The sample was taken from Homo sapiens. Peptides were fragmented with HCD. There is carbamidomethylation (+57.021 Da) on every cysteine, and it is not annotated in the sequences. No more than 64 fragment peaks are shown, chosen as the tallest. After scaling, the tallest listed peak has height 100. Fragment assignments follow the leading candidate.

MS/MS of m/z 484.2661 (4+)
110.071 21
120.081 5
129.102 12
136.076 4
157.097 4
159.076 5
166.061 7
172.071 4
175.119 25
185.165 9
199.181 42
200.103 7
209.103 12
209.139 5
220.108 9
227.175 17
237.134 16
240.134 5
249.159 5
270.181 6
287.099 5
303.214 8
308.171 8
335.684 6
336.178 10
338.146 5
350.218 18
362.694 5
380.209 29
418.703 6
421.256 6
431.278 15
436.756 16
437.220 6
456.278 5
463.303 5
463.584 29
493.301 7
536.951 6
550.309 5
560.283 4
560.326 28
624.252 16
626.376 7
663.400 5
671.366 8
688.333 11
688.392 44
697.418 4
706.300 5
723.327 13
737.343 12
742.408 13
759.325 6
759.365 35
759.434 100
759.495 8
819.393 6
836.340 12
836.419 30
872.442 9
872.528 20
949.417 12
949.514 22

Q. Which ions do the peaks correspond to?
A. 175.119 [y1 +R] | 303.214 [y2 +K] | 380.209 [y6 2+] | 227.175 [b2 +IL] | 463.303 [b4 +VH] | 335.684 [y5-H2O 2+] | 336.178 [y5-NH3 2+] | 199.181 [a2] | 287.099 [internal NGD] | 308.171 [internal VHA] | 338.146 [internal HAE] | 350.218 [internal LVH] | 421.256 [internal LVHA] | 110.071 [Imm-H]

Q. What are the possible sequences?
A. ILVHAENGDLIAQEQKR
Confidence: confident
Other possibilities: nothing close

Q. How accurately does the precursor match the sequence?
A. Error -1.5 ppm vs. calculated m/z 484.2668.